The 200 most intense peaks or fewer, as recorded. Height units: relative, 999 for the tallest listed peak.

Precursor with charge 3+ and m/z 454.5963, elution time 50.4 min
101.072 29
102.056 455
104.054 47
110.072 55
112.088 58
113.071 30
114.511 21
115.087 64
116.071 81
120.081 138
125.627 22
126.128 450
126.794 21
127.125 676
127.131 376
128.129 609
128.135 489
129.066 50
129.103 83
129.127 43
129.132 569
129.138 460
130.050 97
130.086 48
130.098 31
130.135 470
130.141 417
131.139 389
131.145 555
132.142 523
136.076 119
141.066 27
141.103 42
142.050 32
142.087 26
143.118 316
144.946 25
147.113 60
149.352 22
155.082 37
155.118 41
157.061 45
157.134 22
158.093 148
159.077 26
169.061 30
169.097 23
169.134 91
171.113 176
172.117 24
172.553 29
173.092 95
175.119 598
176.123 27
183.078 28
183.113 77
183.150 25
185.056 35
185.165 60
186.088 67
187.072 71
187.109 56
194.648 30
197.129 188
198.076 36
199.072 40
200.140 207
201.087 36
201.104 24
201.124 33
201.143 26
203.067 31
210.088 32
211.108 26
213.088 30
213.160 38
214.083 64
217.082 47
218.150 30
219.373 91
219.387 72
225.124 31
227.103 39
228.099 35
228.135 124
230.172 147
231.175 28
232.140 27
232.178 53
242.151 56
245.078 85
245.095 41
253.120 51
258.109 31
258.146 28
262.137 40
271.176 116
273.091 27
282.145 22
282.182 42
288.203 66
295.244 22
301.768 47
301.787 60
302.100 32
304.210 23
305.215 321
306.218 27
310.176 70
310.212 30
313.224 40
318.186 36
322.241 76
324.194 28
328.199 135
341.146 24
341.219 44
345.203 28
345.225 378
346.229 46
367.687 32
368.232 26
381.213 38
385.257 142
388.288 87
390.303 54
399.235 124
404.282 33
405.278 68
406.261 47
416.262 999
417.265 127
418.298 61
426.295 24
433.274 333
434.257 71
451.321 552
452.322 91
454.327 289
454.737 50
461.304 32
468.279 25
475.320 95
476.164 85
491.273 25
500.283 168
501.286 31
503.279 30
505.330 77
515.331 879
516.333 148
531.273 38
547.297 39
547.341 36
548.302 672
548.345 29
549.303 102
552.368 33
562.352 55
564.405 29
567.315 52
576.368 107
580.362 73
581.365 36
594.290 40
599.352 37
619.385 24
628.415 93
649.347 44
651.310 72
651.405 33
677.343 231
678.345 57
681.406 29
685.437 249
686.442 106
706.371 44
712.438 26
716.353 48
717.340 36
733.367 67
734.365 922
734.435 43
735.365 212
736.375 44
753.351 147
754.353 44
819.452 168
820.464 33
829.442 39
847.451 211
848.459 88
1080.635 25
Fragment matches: y4 (416.262), b4 (734.365), y5 (515.331), reporter ion (127.125), b2 (548.302), reporter ion (128.129), y1 (175.119), reporter ion (129.132), reporter ion (131.145), reporter ion (132.142), reporter ion (128.135), reporter ion (130.135), reporter ion (129.138), immonium E (102.056), reporter ion (126.128), reporter ion (130.141), reporter ion (131.139), y3 (345.225), reporter ion (127.131), b1 (433.274), tag ion (305.215), internal GL-CO (143.118), y7 (685.437), b3 (677.343), b4 iso1 (735.365), b5 (847.451), internal GL (171.113), a5 (819.452), y5 iso1 (516.333), y1-NH3 (158.093), y3-NH3 (328.199), y4 iso1 (417.265), y4-NH3 (399.235), internal VAG (228.135), y2-NH3 (271.176), y7 iso1 (686.442), b2 iso1 (549.303), y6 (628.415), b5 iso1 (848.459), internal DE (245.078), internal EG (187.072), a1 (405.278), y2 (288.203), internal LV-CO (185.165), immonium R-NH3 (112.088), b3 iso1 (678.345), internal AGI (242.151), internal AG (129.066), b4-H2O (716.353), internal DE-CO (217.082), y3 iso1 (346.229), a3 (649.347), b4 iso2 (736.375), internal GLVA (341.219), a4 (706.371), reporter ion (129.127), b5-H2O (829.442), b2-NH3 (531.273), internal LV (213.160), b4-NH3 (717.340), internal DEG (302.100), internal EG-H2O (169.061), immonium Q (101.072), tag ion iso1 (306.218), y1 iso1 (176.123), internal EG-CO (159.077), internal GL iso1 (172.117)
Interpretation: (+304.21)-QDEGLVAGIR
Est. probability: 99%
Could also be: none
Modifications: a TMTpro tag on the N-terminus | Molecular formula: C52[13C]7H101N15[15N]2O19 | Calculated monoisotopic mass: 1360.7635 Da | Share of listed intensity explained: 69% | Backbone bonds with an ion: 9 of 9 | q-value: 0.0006 | Observed mass: 1360.767 Da

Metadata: The material is from Arabidopsis thaliana. Nine-day-old seedlings were lysed in SDT buffer, digested with trypsin by FASP, and 100 µg peptides per sample were TMT-labelled. The pooled peptides were fractionated and analysed by LC-MS/MS on a Q Exactive HF. Experimental condition: material: seedlings; medium: MS solid medium. Proteins were subjected to digestion with trypsin. Which instrument and fragmentation? Q Exactive HF and HCD.